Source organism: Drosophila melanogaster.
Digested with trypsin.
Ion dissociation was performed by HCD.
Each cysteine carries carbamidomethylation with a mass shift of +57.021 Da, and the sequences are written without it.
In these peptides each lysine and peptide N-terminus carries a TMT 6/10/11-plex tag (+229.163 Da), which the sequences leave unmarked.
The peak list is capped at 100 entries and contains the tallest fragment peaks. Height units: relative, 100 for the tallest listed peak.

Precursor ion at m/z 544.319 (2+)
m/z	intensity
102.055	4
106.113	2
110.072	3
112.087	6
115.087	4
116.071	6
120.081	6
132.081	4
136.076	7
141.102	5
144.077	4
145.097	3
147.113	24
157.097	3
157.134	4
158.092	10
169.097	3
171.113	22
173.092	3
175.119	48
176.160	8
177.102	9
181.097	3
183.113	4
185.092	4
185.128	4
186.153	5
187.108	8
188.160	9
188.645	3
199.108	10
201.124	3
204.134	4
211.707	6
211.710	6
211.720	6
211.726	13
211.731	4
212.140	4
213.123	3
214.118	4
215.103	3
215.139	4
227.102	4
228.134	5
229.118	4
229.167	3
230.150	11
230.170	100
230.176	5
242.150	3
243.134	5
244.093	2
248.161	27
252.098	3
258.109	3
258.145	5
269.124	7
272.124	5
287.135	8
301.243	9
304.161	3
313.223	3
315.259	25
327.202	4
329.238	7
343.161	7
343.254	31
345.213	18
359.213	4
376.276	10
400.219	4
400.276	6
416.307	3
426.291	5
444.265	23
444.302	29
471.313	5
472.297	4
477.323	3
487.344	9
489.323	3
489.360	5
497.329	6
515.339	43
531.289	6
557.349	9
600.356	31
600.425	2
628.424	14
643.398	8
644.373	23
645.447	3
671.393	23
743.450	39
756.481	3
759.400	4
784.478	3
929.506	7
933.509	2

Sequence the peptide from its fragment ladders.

For precursor m/z 544.319 and charge 2+: neutral mass 1086.623 Da.

y-ion ladder, read starting at the C-terminus, from H2O plus a proton (19.018):
y1 175.119: +156.101 = R
y2 304.161: +129.042 = E
y ion 644.373: +340.212 = a gap, not read here
y ion 759.400: +115.027 = D
Subtract the last y ion from the whole peptide (MH+): 328.23 = V with the terminal +229.16

b ions: N-terminus first, starting mass one proton (1.007):
b1 329.238: +328.231 = V with the terminal +229.16
b2 444.265: +115.027 = D
b ion 600.356: +156.091 = tentatively R, or G + V, order unknown
b ion 671.393: +71.037 = A
b ion 784.478: +113.085 = L/I
Last b -> MH+ - H2O (whole peptide): 285.14 = tentatively E + R, or V + W, order unknown

Partial sequence: VD<156.091>ALER. L stands for leucine or isoleucine, which have the same mass.

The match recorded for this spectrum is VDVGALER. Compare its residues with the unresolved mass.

156.091: VG, 156.090 by calculation
Peptide mass: 1086.624 Da (calculated).

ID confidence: confident
Assignments:
m/z 175.119: y1
m/z 304.161: y2
m/z 644.373: y6
m/z 759.400: y7
m/z 329.238: b1
m/z 444.265: b2
m/z 600.356: b4
m/z 671.393: b5
m/z 784.478: b6
m/z 158.092: y1-NH3
m/z 287.135: y2-NH3
m/z 400.219: y3-NH3
m/z 301.243: a1
m/z 515.339: a3
m/z 643.398: a5
m/z 756.481: a6
m/z 228.134: VGA internal
m/z 242.150: GAL internal
m/z 272.124: DVG internal
m/z 343.161: DVGA internal
m/z 102.055: immonium E
m/z 112.087: immonium R-NH3
m/z 230.170: whole tag